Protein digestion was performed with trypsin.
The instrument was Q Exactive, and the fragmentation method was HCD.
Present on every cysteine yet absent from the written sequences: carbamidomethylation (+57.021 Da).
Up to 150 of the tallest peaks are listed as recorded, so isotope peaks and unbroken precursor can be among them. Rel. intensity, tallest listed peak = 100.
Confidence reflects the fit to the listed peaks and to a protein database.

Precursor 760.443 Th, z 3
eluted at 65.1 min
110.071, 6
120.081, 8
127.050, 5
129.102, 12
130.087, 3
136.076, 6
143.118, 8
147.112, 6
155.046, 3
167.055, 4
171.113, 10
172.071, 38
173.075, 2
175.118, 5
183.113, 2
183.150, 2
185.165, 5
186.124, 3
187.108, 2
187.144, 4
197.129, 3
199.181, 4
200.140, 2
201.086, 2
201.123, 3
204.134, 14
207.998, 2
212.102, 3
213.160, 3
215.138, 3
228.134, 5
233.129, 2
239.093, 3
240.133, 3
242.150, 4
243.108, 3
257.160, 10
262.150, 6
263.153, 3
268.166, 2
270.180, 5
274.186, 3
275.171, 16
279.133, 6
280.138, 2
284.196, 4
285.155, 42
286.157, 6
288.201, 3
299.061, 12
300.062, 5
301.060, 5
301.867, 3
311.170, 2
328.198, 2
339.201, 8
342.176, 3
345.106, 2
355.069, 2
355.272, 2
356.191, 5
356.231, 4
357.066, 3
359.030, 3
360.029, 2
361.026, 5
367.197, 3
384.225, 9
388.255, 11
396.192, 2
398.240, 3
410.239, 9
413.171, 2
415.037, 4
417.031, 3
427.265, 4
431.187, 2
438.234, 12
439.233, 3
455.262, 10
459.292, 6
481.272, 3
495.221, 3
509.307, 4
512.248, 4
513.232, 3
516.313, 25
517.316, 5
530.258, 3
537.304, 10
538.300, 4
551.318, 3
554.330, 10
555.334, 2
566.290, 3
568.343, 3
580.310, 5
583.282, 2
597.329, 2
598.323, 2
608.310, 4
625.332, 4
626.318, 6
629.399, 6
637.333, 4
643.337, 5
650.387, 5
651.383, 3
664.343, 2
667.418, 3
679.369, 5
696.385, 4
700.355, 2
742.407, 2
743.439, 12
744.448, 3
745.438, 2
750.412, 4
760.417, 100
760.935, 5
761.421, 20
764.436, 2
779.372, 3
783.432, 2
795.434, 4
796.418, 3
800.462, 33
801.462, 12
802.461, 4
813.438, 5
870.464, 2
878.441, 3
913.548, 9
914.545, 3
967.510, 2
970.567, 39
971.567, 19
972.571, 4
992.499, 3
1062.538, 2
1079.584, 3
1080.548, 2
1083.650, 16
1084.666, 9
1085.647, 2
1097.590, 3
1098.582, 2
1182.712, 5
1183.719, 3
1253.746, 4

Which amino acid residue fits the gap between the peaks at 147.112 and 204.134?
It works out to 57.022, which fits glycine (G) (residue mass 57.021).

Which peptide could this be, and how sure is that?
GNLVAVISNGTAVLGLGNIGALAGK, confident, 99%

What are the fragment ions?
y1-H2O 129.10, y1-NH3 130.09, int. VA-CO 143.12, y1 147.11, b2-NH3 155.05, int. VA 171.11, b2 172.07, b2 M+1 173.08, int. IS-H2O 183.11, int. LV-CO 185.17, y2-H2O 186.12, y2-NH3 187.11, int. NL-CO 200.14, int. IS 201.12, y2 204.13, int. LV 213.16, int. NL 228.13, int. IGA 242.15, a3 257.16, int. VAV 270.18, y3 275.17, int. LVA 284.20, b3 285.16, b3 M+1 286.16, int. GLGN 342.18, int. NIGA 356.19, a4 356.23, b4-NH3 367.20, b4 384.23, y4 388.26, int. NLVA 398.24, a5 427.27, b5-NH3 438.23, b5 455.26, y5 459.29, y6 516.31, y6 M+1 517.32, b6-NH3 537.30, b6 554.33, b6 M+1 555.33, y7 629.40, b7-NH3 650.39, b7 667.42, y8 743.44, y8 M+1 744.45, y9-NH3 783.43, y9 800.46, y9 M+1 801.46, y9 M+2 802.46, y10 913.55, y10 M+1 914.55, y11 970.57, y11 M+1 971.57, y11 M+2 972.57, b12-H2O 1079.58, y12 1083.65, b12 1097.59, y13 1182.71, y13 M+1 1183.72, y14 1253.75

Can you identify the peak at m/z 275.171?
Assignment for m/z 275.171: y3, i.e. the last 3 residues (AGK), charge 1+.

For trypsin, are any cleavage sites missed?
No missed cleavages.

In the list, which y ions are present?
y1, y2, y3, y4, y5, y6, y7, y8, y9, y10, y11, y12, y13 and y14.

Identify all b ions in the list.
b2, b3, b4, b5, b6, b7 and b12.